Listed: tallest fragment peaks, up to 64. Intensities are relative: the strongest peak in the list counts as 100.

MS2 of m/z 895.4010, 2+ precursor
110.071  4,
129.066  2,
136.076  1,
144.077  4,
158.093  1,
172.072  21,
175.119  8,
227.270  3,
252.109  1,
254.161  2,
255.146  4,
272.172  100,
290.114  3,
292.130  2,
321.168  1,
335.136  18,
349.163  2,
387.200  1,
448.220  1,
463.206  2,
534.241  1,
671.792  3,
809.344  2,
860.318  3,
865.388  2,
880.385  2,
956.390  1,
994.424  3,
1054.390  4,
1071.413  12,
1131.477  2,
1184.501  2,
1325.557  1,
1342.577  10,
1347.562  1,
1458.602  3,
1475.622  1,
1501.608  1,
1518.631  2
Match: [+43.0058]-QYLPNHNAGSYDDPR [0.90]
Molecular formula: C76H108N24O27
Calculated mass: 1788.7816 Da
Mass error: +3.3 ppm
Bond coverage: 10 of 14
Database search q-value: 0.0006
Observed mass: 1788.787 Da
Stretches of unproven order: P4-N5, G9-D12
Labelled peaks:
110.071  4 "imm. H",
129.066  2 "AG internal",
136.076  1 "imm. Y",
144.077  4 "a1",
158.093  1 "y1-NH3",
172.072  21 "b1",
175.119  8 "y1",
227.270  3 "n/a",
252.109  1 "NH internal",
254.161  2 "y2-H2O",
255.146  4 "y2-NH3",
272.172  100 "y2",
290.114  3 "n/a",
292.130  2 "n/a",
321.168  1 "n/a",
335.136  18 "b2",
349.163  2 "PNH internal",
387.200  1 "y3",
448.220  1 "b3",
463.206  2 "PNHN internal",
534.241  1 "PNHNA internal",
671.792  3 "y12²⁺",
809.344  2 "y7",
860.318  3 "n/a",
865.388  2 "n/a",
880.385  2 "y8",
956.390  1 "n/a",
994.424  3 "y9",
1054.390  4 "n/a",
1071.413  12 "n/a",
1131.477  2 "y10",
1184.501  2 "n/a",
1325.557  1 "y12-NH3",
1342.577  10 "y12",
1347.562  1 "n/a",
1458.602  3 "n/a",
1475.622  1 "n/a",
1501.608  1 "b13-NH3",
1518.631  2 "b13"

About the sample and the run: Proteolysis was carried out with trypsin. Which fragmentation method? HCD.